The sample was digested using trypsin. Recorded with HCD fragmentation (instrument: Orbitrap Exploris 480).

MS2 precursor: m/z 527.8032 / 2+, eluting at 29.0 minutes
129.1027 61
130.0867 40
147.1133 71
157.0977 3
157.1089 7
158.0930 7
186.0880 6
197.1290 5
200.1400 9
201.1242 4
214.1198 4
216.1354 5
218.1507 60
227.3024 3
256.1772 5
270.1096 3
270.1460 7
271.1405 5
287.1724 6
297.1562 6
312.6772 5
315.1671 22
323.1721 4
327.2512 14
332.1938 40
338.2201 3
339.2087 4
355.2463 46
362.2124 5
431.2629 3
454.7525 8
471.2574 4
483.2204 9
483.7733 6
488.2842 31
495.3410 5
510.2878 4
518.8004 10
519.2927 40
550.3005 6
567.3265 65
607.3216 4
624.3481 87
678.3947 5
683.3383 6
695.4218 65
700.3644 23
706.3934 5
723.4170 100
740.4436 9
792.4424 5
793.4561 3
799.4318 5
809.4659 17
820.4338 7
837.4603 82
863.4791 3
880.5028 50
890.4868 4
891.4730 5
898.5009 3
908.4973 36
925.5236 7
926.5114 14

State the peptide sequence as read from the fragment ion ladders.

Converting the precursor at m/z 527.8032 (2+) to neutral mass gives 1053.592 Da.

y series, read from the C-terminus, starting from water plus a proton (19.018):
y1 147.1133: +128.0955 = K
y2 218.1507: +71.0374 = A
y3 332.1938: +114.0431 = N
y4 431.2629: +99.0691 = V
y5 488.2842: +57.0213 = G
y7 700.3644: +212.0802 = a gap that could be D + P
y8 799.4318: +99.0674 = V
y9 898.5009: +99.0691 = V
From: last y ion; to: whole peptide (MH+); difference: 156.10 = R

b ladder from the N-terminus, baseline proton = 1.007:
b2 256.1772: +255.1699 = a gap that could be R + V
b3 355.2463: +99.0691 = V
b5 567.3265: +212.0802 = a gap that could be D + P
b6 624.3481: +57.0216 = G
b7 723.4170: +99.0689 = V
b8 837.4603: +114.0433 = N
b9 908.4973: +71.0370 = A
Last b ion to MH+ minus water: 128.09 = K

From these steps alone: RVV<gap 212.0802>GVNAK.

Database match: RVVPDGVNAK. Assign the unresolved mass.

PD weighs 212.080, for the gap of 212.0802.
Peptide mass: 1053.593 Da (calculated).

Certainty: high, 99%
Interpreted peaks:
| m/z | ion |
|---|---|
| 147.1133 | y1 |
| 218.1507 | y2 |
| 332.1938 | y3 |
| 431.2629 | y4 |
| 488.2842 | y5 |
| 700.3644 | y7 |
| 799.4318 | y8 |
| 898.5009 | y9 |
| 256.1772 | b2 |
| 355.2463 | b3 |
| 567.3265 | b5 |
| 624.3481 | b6 |
| 312.6772 | b6^2+ |
| 723.4170 | b7 |
| 362.2124 | b7^2+ |
| 837.4603 | b8 |
| 908.4973 | b9 |
| 454.7525 | b9^2+ |
| 129.1027 | y1-H2O |
| 130.0867 | y1-NH3 |
| 200.1400 | y2-H2O |
| 201.1242 | y2-NH3 |
| 315.1671 | y3-NH3 |
| 471.2574 | y5-NH3 |
| 683.3383 | y7-NH3 |
| 338.2201 | b3-NH3 |
| 550.3005 | b5-NH3 |
| 607.3216 | b6-NH3 |
| 706.3934 | b7-NH3 |
| 820.4338 | b8-NH3 |
| 890.4868 | b9-H2O |
| 891.4730 | b9-NH3 |
| 327.2512 | a3 |
| 695.4218 | a7 |
| 809.4659 | a8 |
| 880.5028 | a9 |
| 518.8004 | prec-H2O^2+ |
| 519.2927 | prec-NH3^2+ |
| 157.0977 | int. GV |
| 158.0930 | int. NA-CO |
| 186.0880 | int. NA |
| 197.1290 | int. VP |
| 214.1198 | int. VN |
| 270.1096 | int. PDG |
| 271.1405 | int. GVN |
| 483.2204 | int. PDGVN |